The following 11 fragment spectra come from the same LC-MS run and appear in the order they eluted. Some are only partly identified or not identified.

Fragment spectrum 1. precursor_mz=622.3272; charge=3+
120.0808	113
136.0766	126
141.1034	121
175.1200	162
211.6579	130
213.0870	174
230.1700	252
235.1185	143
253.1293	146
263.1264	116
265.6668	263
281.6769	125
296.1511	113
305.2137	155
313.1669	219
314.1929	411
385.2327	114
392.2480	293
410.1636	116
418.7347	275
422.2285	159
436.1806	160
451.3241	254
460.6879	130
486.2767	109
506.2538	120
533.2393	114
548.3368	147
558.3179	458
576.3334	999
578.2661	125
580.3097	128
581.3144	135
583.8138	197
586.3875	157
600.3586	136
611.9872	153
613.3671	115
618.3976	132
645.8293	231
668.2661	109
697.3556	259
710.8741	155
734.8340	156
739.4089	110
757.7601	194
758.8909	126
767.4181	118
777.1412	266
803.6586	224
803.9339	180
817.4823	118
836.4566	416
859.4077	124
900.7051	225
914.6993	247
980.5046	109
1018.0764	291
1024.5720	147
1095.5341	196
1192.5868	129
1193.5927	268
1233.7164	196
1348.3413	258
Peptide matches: {"(+304.21)-SPSPPDGSPAAT(-18.01)PEIR": "uncertain, 60%", "(+304.21)-SPSPPDGSPAATPE(-18.01)IR": "outside chance, 20%"}
Localization is not certain.
Precursor neutral mass: 1863.960 Da
Peak assignments, assuming the first:
175.1200	y1
739.4089	y7
836.4566	y8
418.7347	y8^2+
980.5046	y10
1095.5341	y11
1192.5868	y12
392.2480	b1
576.3334	b3
580.3097	y5-17
558.3179	b3-18
548.3368	a3
305.2137	whole tag

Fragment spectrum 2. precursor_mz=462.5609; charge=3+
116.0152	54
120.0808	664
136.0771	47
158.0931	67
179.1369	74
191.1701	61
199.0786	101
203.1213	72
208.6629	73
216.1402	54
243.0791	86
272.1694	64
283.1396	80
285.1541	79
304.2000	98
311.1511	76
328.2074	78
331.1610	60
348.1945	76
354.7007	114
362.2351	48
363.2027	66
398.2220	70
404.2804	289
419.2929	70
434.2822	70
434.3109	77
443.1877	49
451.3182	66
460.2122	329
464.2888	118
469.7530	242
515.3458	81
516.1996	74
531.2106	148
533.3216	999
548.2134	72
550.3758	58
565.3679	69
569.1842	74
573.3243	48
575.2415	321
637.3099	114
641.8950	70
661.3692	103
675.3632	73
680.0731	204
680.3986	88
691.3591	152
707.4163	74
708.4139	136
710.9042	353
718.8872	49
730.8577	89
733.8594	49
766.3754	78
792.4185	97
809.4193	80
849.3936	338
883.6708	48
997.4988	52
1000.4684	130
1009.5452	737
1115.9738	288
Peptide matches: {"(+304.21)-VEFMDD(-18.01)TSR": "uncertain, 60%", "(+304.21)-VEFMDDT(-18.01)SR": "outside chance, 20%", "(+304.21)-VEFMDDTS(-18.01)R": "outside chance, 10%"}
Localization is not certain.
Precursor neutral mass: 1384.661 Da
Peak assignments, assuming the first:
363.2027	y3
460.2122	y4
575.2415	y5
404.2804	b1
533.3216	b2
680.3986	b3
158.0931	y1-17
443.1877	y4-17
120.0808	imm. F

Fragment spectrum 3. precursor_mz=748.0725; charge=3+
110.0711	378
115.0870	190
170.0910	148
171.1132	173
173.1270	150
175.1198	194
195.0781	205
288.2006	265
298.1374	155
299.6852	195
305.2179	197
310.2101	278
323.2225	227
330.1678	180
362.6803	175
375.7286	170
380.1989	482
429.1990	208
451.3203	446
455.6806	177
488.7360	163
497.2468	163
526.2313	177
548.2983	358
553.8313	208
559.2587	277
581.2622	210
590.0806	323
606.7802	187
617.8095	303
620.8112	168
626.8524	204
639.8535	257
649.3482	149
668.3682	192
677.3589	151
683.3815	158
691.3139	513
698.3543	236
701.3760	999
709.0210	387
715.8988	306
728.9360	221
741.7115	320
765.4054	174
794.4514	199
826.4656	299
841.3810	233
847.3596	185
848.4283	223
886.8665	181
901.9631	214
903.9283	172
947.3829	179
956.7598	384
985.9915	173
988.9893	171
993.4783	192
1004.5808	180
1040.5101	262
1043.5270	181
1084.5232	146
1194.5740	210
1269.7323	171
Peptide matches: {"(+304.21)-DQTQDTQLITVDEK(+304.21)": "uncertain, 50%"}
Precursor neutral mass: 2241.196 Da
Peak assignments:
451.3203	y1
794.4514	y4
548.2983	b2
649.3482	b3
993.4783	b6

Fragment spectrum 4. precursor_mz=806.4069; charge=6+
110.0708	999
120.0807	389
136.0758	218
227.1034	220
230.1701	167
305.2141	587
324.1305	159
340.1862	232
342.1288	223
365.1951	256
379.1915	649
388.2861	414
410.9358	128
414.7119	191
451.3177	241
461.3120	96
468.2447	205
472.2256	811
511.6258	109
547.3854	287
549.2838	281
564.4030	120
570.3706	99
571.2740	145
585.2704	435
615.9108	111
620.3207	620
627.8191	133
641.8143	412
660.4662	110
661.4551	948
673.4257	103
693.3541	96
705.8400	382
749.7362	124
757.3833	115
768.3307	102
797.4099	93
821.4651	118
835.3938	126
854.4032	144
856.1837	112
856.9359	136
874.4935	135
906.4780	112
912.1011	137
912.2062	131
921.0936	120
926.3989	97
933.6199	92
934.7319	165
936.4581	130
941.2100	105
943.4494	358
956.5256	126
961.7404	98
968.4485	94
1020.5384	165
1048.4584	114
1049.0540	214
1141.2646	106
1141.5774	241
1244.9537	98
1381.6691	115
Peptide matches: {"(+304.21)-EDAHADPEIQPMK(+304.21)EDDGTFGEYSDAEDHK(+304.21)PLK(+304.21) isolated at M+2": "secure, 99%"}
Share of listed intensity explained: 69% | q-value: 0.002 | Precursor neutral mass: 4832.398 Da (M+2 peak)
Peak assignments:
451.3177	y1
564.4030	y2
661.4551	y3
547.3854	y4^2+
615.9108	y5^2+
673.4257	y6^2+
874.4935	y10^2+
1020.5384	y12^2+
1049.0540	y13^2+
1141.2646	y22^3+
549.2838	b2
620.3207	b3
757.3833	b4
379.1915	b4^2+
414.7119	b5^2+
943.4494	b6
472.2256	b6^2+
585.2704	b8^2+
641.8143	b9^2+
705.8400	b10^2+
227.1034	internal-PE
324.1305	internal-DAH
340.1862	internal-PEI
342.1288	internal-DPE
468.2447	internal-PEIQ
570.3706	internal-HK(+304.21)
110.0708	imm. H
120.0807	imm. F
136.0758	imm. Y
305.2141	whole tag

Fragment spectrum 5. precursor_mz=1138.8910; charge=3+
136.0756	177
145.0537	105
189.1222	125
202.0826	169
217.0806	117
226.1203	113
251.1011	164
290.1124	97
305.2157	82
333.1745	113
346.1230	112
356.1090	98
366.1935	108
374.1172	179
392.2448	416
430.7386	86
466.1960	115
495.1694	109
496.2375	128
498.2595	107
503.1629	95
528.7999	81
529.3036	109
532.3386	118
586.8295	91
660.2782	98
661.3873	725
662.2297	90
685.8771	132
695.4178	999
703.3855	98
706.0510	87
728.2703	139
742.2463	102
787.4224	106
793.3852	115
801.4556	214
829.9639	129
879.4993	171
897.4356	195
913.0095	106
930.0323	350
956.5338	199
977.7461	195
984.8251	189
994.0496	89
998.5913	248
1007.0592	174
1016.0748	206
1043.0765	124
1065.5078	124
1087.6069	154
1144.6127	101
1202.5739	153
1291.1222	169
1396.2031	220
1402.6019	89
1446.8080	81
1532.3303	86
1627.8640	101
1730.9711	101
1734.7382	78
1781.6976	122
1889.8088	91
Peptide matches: {"(+304.21)-SPATPQAK(+304.21)PDGVTATAADEEEDEYSGGL": "probable, 90%"}
Share of listed intensity explained: 52% | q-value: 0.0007 | Precursor neutral mass: 3413.651 Da
Peak assignments:
189.1222	y2
333.1745	y4
496.2375	y5
392.2448	b1
661.3873	b4
695.4178	b8^2+
801.4556	b10^2+
829.9639	b11^2+
879.4993	b12^2+
930.0323	b13^2+
1016.0748	b15^2+
1144.6127	b18^2+
956.5338	b14-18^2+
1007.0592	b15-18^2+
1043.0765	b16-17^2+
532.3386	a3
202.0826	internal-SGG
251.1011	internal-YS
356.1090	internal-DEE-18
374.1172	internal-DEE
495.1694	internal-DEYS
503.1629	internal-DEEE
136.0756	imm. Y

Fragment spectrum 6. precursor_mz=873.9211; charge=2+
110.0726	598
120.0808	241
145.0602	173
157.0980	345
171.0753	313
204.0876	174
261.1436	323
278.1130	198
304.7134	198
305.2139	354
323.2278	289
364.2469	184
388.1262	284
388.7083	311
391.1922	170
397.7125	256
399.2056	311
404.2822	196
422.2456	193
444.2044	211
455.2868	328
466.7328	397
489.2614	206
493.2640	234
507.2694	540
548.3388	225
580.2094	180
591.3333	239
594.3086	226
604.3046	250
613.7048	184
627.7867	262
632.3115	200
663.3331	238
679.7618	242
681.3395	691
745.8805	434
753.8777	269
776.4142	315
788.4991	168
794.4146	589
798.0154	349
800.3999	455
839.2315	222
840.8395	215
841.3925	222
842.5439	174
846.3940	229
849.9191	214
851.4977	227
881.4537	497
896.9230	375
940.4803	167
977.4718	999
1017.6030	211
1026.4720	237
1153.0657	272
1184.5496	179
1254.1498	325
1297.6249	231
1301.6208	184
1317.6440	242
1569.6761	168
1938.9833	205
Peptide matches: {"(+304.21)-DSSSLSSC(+57.02)TSGILE": "probable, 85%"}
Share of listed intensity explained: 22% | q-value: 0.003 | Precursor neutral mass: 1745.828 Da
Peak assignments:
261.1436	y2
507.2694	b2
594.3086	b3
681.3395	b4
794.4146	b5
881.4537	b6
489.2614	b2-18
663.3331	b4-18
776.4142	b5-18
305.2139	whole tag

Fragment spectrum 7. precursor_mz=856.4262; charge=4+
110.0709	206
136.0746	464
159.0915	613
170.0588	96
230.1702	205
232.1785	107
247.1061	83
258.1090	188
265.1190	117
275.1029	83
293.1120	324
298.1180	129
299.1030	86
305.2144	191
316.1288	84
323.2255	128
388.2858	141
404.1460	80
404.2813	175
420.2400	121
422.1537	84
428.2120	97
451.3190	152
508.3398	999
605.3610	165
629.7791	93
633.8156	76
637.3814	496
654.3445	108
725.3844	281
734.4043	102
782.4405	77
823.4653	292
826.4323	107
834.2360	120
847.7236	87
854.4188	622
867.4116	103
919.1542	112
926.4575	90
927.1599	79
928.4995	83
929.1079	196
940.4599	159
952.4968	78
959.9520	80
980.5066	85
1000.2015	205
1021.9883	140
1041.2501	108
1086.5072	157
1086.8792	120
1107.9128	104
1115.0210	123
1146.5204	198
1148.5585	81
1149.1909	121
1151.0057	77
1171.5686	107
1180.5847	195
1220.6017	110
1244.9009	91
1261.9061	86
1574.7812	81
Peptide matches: {"(+304.21)-DFSAEYEEDGK(+304.21)YEGLQEWEGK(+304.21) isolated at M+1": "secure, 99%"}
Share of listed intensity explained: 60% | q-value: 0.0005 | Precursor neutral mass: 3421.676 Da (M+1 peak)
Peak assignments:
451.3190	y1
508.3398	y2
637.3814	y3
823.4653	y4
952.4968	y5
420.2400	b1
654.3445	b3
725.3844	b4
854.4188	b5
1146.5204	b7
940.4599	b11^2+
1021.9883	b12^2+
1086.5072	b13^2+
1115.0210	b14^2+
1171.5686	b15^2+
258.1090	internal-QE
265.1190	internal-EY-28
275.1029	internal-EY-18
293.1120	internal-EY
298.1180	internal-EW-18
316.1288	internal-EW
404.1460	internal-EYE-18
422.1537	internal-EYE
428.2120	internal-EGLQ
136.0746	imm. Y
159.0915	imm. W
305.2144	whole tag

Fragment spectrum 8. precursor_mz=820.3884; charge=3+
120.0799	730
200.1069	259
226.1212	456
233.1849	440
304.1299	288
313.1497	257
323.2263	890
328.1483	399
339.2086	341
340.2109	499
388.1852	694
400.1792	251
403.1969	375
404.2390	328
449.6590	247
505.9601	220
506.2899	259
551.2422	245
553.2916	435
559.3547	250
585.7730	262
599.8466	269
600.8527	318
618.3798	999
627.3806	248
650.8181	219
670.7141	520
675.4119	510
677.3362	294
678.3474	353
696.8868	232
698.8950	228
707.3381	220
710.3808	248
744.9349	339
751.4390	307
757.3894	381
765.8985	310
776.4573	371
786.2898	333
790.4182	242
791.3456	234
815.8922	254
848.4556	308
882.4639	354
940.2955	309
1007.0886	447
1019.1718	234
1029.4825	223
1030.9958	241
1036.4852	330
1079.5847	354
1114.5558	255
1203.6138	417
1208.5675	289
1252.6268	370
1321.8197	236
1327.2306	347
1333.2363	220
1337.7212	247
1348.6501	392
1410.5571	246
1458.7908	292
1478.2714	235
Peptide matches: {"(+304.21)-ELAGTMDGEGTLFQTESPQSG": "favoured, 75%"}
Precursor neutral mass: 2458.143 Da
Peak assignments:
388.1852	y4
618.3798	b3
675.4119	b4
776.4573	b5
1208.5675	b9
1348.6501	b11-18
120.0799	imm. F

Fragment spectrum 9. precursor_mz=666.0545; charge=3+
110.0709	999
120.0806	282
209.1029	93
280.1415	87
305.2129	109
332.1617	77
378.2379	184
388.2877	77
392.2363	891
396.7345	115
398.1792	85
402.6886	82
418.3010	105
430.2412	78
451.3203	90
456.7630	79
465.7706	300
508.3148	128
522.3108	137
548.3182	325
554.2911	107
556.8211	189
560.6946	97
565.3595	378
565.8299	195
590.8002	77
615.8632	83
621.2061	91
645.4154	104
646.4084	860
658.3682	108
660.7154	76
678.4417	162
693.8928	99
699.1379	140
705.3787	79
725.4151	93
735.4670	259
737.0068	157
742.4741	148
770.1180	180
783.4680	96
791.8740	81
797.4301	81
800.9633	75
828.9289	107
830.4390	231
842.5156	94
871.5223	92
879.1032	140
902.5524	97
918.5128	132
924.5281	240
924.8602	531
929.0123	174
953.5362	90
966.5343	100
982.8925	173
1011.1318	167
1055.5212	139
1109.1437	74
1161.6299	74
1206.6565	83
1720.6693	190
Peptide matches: {"(+304.21)-LLDHFLSMGINK(+304.21)": "secure, 99%"}
Share of listed intensity explained: 47% | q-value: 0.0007 | Precursor neutral mass: 1995.142 Da
Peak assignments:
451.3203	y1
565.3595	y2
678.4417	y3
735.4670	y4
953.5362	y6
418.3010	b1
646.4084	b3
783.4680	b4
392.2363	b4^2+
465.7706	b5^2+
522.3108	b6^2+
565.8299	b7^2+
456.7630	b5-18^2+
556.8211	b7-18^2+
332.1617	internal-LSM
110.0709	imm. H
120.0806	imm. F
305.2129	whole tag

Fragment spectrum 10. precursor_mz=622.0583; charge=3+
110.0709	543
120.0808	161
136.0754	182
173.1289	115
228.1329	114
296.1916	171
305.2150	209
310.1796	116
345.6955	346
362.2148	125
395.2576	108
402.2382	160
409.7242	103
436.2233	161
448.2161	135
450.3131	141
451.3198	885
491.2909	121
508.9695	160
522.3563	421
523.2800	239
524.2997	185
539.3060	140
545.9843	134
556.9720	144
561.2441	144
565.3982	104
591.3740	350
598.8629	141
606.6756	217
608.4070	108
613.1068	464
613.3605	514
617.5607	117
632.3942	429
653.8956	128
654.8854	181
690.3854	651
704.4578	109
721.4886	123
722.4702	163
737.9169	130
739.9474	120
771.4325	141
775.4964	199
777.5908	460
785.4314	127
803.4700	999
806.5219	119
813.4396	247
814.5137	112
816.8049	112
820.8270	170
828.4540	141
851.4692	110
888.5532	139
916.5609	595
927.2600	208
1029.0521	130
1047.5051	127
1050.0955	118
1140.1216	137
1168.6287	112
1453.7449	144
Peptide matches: {"(+304.21)-WQALLVQ(+0.98)IRK(+304.21)": "probable, 90%"}
Share of listed intensity explained: 25% | Precursor neutral mass: 1863.153 Da
Peak assignments:
451.3198	y1
491.2909	b1
690.3854	b3
803.4700	b4
916.5609	b5
888.5532	a5
305.2150	whole tag

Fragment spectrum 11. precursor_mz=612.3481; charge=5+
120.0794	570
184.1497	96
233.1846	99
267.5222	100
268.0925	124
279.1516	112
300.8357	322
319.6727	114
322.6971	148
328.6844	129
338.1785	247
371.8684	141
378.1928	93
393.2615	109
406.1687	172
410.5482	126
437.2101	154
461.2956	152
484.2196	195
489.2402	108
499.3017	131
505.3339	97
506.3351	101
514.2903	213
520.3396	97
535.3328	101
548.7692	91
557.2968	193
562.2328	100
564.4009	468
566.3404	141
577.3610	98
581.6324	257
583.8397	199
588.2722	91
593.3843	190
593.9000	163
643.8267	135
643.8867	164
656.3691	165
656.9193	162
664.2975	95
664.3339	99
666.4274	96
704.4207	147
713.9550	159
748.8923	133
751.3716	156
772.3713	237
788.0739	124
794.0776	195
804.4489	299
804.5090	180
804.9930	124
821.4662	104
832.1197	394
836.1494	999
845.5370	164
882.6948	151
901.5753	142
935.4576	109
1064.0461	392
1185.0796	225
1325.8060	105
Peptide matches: none found
Precursor neutral mass: 3056.704 Da

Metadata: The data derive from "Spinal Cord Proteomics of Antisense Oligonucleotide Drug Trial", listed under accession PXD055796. organism=Homo sapiens. Sample details: run type: fraction series; material: spinal cord tissue; extract: high-pH reversed-phase peptide fraction; fraction: 49. The digest was prepared with trypsin. Measured on Orbitrap Astral (HCD).